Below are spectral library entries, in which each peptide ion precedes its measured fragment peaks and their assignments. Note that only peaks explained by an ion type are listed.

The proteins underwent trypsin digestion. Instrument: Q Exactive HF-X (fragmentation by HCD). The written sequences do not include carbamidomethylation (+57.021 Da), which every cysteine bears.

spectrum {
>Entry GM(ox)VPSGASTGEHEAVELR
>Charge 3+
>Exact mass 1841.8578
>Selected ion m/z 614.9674
M/Z	relative abundance	assignment
141.068	9	b2-CH4SO
175.122	26	y1
205.067	100	b2
276.141	7	a3
288.207	16	y2
304.136	21	b3
313.155	7	internal PSGA
417.252	4	y3
513.925	22	y15^3
587.359	5	y5
678.340	16	y13^2
716.404	5	y6
721.857	24	y14^2
761.378	7	y15-H2O^2
770.380	97	y15^2
819.922	9	y16^2
853.467	8	y7
1039.530	8	y9
1140.574	6	y10
1227.620	7	y11
}
Certainty: high

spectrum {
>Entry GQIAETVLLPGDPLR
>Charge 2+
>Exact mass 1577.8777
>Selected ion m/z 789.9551
M/Z	relative abundance	assignment
101.073	9	Imm-Q
169.063	7	b2-NH3
175.121	12	y1
186.090	46	b2
201.126	10	internal TV
242.154	5	internal QI
299.176	21	b3
312.161	5	internal ETV-H2O
314.175	5	internal IAE
330.172	6	internal ETV
370.212	9	b4
385.261	50	y3
499.256	5	b5
557.309	5	y5
600.308	5	b6
654.365	100	y6
681.367	10	b7-H2O
699.377	7	b7
767.451	37	y7
794.454	8	b8-H2O
812.461	7	b8
880.537	53	y8
979.609	15	y9
1080.653	21	y10
1209.699	12	y11
1280.741	18	y12
}
Certainty: high

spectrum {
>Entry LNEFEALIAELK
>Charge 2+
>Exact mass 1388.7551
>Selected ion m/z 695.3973
M/Z	relative abundance	assignment
102.057	9	Imm-E
120.083	33	Imm-F
129.104	15	y1-H2O
130.088	10	y1-NH3
147.115	20	y1
200.142	18	a2
211.110	32	b2-NH3
216.101	13	internal NE-CO
226.085	21	internal NE-H2O
228.137	100	b2
244.096	60	internal NE
260.201	26	y2
277.122	11	internal EF
314.176	10	internal EAL
340.154	20	b3-NH3
357.181	49	b3
389.247	14	y3
391.167	13	internal NEF
427.262	11	internal EALI
460.285	47	y4
487.224	9	b4-NH3
573.369	34	y5
686.456	27	y6
757.490	59	y7
886.536	67	y8
1033.604	61	y9
1162.651	48	y10
1276.691	10	y11
}
Certainty: high

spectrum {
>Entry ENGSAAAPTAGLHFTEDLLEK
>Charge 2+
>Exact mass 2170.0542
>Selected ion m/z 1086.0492
M/Z	relative abundance	assignment
129.104	13	y1-H2O
147.115	18	y1
258.148	15	y2-H2O
276.159	23	y2
389.244	14	y3
441.178	25	b5-H2O
442.163	9	b5-NH3
502.327	20	y4
512.216	35	b6-H2O
513.204	25	b6-NH3
530.227	16	b6
583.253	28	b7-H2O
584.240	27	b7-NH3
601.264	22	b7
785.921	37	y14^2
821.439	20	y15^2
847.451	12	y7
856.957	10	y16^2
964.501	9	y19^2
994.524	14	y8
1077.043	32	p-H2O^2
1131.584	19	y9
1177.571	11	b13
1301.688	19	y11
1302.695	19	y11 M+1
1570.832	100	y14
1641.876	17	y15
1712.921	11	y16
}
Certainty: high

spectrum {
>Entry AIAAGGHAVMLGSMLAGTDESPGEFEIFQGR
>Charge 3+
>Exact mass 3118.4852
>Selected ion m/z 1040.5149
M/Z	relative abundance	assignment
104.055	24	Imm-M
157.135	9	a2
175.121	8	y1
185.131	11	b2
217.084	5	internal TD
232.144	30	y2
245.079	7	internal DE
256.168	6	b3
284.128	11	internal PGE
332.114	7	internal DES
360.203	23	y3
507.274	54	y4
559.799	21	b13-H2O^2
568.805	18	b13^2
578.315	6	b7
590.302	40	y10^2
620.359	21	y5
625.320	18	b14-H2O^2
633.816	11	y11^2
634.323	14	b14^2
649.350	11	b8
673.327	5	internal PGEFEI
690.872	6	b15^2
748.421	27	b9
749.409	23	y6
879.459	21	b10
896.474	26	y7
918.461	6	b20-H2O^2
992.550	24	b11
1025.507	11	y8
1082.537	12	y9
1118.590	20	b13-H2O
1136.605	19	b13
1179.594	100	y10
1249.635	14	b14-H2O
1266.629	35	y11
1267.637	40	b14
1380.732	20	b15
1395.678	14	y12
1451.773	17	b16
1510.707	14	y13
1611.758	6	y14
1668.772	15	y15
1739.819	7	y16
}
Certainty: high